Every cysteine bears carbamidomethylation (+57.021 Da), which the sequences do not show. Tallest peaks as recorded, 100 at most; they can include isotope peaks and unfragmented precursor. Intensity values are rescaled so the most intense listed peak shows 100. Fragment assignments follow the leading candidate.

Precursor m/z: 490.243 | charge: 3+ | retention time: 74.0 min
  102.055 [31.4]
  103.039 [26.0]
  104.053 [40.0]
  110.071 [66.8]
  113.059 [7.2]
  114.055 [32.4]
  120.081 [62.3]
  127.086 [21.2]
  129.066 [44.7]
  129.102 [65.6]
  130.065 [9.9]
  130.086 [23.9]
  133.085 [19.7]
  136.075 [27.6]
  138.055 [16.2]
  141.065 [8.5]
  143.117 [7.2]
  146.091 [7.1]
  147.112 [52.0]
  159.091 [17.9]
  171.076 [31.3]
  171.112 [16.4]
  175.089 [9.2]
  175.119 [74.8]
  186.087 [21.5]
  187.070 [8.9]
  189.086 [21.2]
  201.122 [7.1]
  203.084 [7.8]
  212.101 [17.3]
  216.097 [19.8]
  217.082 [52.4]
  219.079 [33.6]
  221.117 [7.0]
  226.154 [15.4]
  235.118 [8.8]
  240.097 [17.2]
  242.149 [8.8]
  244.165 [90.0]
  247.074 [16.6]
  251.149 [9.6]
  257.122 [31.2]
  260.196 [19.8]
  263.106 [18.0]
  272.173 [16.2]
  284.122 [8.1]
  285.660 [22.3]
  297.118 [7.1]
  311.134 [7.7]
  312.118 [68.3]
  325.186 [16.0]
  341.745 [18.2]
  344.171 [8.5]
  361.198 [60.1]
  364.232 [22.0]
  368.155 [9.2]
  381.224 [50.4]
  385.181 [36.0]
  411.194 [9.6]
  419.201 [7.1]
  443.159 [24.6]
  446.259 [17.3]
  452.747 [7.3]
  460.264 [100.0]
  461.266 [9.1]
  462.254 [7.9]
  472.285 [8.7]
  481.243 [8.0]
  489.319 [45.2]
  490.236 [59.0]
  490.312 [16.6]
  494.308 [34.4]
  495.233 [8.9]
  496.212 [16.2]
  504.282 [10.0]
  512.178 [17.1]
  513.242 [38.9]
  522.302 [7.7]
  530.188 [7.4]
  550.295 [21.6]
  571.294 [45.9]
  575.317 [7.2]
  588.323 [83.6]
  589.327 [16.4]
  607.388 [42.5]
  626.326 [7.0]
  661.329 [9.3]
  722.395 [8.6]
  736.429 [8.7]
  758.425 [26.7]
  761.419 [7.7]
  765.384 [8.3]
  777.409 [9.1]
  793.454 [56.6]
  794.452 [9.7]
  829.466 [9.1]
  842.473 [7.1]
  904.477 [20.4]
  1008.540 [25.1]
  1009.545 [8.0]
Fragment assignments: 147.112 is y1 +K, 244.165 is y2 +P, 381.224 is y3 +H, 494.308 is y4 +I, 607.388 is y5 +L, 736.429 is y6 +E, 793.454 is y7 +G, 1008.540 is y9 +SQ, 114.055 is b1 +[Acetyl]-A, 129.102 is y1-H2O, 130.086 is y1-NH3, 226.154 is y2-H2O, 452.747 is y8-NH3++, 312.118 is b3-H2O, 443.159 is b4-H2O, 530.188 is b5-H2O, 490.236 is precursor+++, 364.232 is internal LIH, 102.055 is imm(E), 104.053 is imm(M), 110.071 is imm(H), 794.452 is y7 M+1, 1009.545 is y9 M+1
Suggested sequence: [Acetyl]-ATDMSQGELIHPK (very strong)
Elemental formula: C62H101N17O22S
Theoretical neutral mass: 1467.7028 Da
Backbone bonds with an ion: 9 of 12
Taxon: Mus musculus

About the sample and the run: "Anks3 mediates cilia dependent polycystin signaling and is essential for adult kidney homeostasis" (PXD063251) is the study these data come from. This one is from Mus musculus. Sample details: strain: Pkd1 flox/flox; Pax8rtTA; TetOCre; material: primary kidney cell culture; extract: anti-Anks3 immunoprecipitate, 75 kDa gel band. Enzyme: trypsin. Analysis was carried out on Q Exactive Plus.